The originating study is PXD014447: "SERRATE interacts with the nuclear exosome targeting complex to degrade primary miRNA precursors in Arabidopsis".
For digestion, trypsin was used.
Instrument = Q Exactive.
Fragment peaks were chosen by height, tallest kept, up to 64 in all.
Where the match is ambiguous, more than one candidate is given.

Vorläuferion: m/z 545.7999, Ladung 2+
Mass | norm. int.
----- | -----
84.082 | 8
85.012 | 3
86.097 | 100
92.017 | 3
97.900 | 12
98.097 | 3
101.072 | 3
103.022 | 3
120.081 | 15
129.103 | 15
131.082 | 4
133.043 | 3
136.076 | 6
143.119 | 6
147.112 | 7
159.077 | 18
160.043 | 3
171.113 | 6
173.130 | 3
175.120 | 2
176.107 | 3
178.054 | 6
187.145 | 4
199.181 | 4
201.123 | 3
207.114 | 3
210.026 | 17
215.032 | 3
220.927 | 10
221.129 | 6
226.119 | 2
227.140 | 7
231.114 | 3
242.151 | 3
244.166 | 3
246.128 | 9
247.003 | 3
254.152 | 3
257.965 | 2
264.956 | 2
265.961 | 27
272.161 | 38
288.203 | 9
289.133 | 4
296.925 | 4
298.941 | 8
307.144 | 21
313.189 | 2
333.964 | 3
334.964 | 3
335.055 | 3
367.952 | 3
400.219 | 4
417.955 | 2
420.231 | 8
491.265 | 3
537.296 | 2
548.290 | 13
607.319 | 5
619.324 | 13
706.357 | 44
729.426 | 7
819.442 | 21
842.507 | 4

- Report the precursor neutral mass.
  1089.585 Da, found by subtracting 1.00728 from the m/z and multiplying the difference by 2.

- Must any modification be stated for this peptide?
  Yes, carbamidomethylation on C10.

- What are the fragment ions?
  imm(L/I): 86.10
y7: 706.36
b3: 272.16
y8: 819.44
y2: 307.14
b2: 159.08
y1-H2O: 129.10
y6: 619.32
y5: 548.29
imm(K-NH3): 84.08
y3: 420.23
y1: 147.11
internal GL-CO: 143.12
internal GL: 171.11
y2-H2O: 289.13
a2: 131.08
internal LS-CO: 173.13
b3-H2O: 254.15
internal LS: 201.12
imm(C(cam)): 133.04
y4: 491.27
a3: 244.17
internal GAL: 242.15
internal AGAL: 313.19

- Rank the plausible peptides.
  1. TGLLSAGALC(cam)K | 99%

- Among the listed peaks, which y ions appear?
  y1, y2, y3, y4, y5, y6, y7 and y8.

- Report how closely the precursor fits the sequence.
  Calculated m/z 545.7999 implies an error of 0.0 ppm.

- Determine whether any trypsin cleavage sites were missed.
  No missed cleavages.